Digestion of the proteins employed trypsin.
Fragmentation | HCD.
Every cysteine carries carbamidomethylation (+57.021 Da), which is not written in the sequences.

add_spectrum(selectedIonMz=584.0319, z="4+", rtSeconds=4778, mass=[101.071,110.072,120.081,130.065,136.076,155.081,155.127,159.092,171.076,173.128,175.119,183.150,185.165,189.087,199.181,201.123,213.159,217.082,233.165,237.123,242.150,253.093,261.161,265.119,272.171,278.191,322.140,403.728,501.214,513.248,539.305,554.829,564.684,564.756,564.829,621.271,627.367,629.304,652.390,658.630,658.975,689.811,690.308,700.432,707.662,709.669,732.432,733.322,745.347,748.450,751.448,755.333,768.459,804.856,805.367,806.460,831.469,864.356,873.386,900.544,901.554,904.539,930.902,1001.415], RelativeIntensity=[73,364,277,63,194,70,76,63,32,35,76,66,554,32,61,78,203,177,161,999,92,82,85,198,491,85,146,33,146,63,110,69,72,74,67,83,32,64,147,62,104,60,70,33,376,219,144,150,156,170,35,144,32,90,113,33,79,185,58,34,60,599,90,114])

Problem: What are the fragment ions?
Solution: imm(H) (110.072); imm(F) (120.081); imm(Y) (136.076); y1 (175.119); a2 (185.165); b2 (213.159); b7-H2O²⁺ (403.728); y8²⁺ (501.214); internal-FLDH (513.248); y16³⁺ (658.630); y11²⁺ (689.811); y11²⁺ iso1 (690.308); y17³⁺ (707.662); y6 (733.322); y18³⁺ (745.347); y12²⁺ (755.333); y13²⁺ (804.856); b7-H2O (806.460); y7 (864.356); y14²⁺ (873.386); y15²⁺ (930.902); y8 (1001.415)

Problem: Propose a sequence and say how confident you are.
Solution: VLFLDHVMYTIHMGCHGFR
Reliability: confident

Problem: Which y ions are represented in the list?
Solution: y1, y6, y7, y8, y11, y12, y13, y14, y15, y16, y17 and y18.

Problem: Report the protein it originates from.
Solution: DNA-binding protein Ikaros (IKZF1, Q13422), residues 469 to 487.